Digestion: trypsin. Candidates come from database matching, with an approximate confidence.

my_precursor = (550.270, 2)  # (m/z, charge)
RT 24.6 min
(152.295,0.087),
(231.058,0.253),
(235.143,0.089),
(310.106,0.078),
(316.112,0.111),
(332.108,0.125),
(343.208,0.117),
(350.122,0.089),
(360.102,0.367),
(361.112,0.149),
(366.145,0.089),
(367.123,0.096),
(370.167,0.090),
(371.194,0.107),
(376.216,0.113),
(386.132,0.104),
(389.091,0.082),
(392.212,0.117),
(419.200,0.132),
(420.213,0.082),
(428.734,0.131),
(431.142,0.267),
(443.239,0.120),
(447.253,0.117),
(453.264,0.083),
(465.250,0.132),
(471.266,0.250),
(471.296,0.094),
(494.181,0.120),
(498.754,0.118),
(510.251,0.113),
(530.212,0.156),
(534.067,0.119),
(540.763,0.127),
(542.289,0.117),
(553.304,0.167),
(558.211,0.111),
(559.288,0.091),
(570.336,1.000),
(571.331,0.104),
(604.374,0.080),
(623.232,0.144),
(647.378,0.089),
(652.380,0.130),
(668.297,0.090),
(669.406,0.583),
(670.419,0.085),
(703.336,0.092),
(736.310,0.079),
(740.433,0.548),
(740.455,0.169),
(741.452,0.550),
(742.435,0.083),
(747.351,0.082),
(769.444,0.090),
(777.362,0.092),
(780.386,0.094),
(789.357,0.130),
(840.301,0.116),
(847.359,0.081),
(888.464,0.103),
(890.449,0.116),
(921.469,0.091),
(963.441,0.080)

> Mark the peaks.
343.208 is y3 +APR; 471.266 is y4 +Q; 570.336 is y5 +V; 669.406 is y6 +V; 740.433 is y7 +A; 231.058 is b2 +DD; 360.102 is b3 +E; 431.142 is b4 +A; 530.212 is b5 +V; 553.304 is y5-NH3; 652.380 is y6-NH3; 332.108 is a3; 316.112 is int DEA

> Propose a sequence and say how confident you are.
- DDEAVVQAPR 0.99

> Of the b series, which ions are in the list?
b2, b3, b4 and b5.

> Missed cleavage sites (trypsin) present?
Zero missed sites.

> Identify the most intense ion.
m/z 570.336 represents y5, namely the last 5 residues (VQAPR), charge 1+.

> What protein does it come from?
Nuclear pore complex protein Nup214 (NUP214, P35658), residues 1005 to 1014.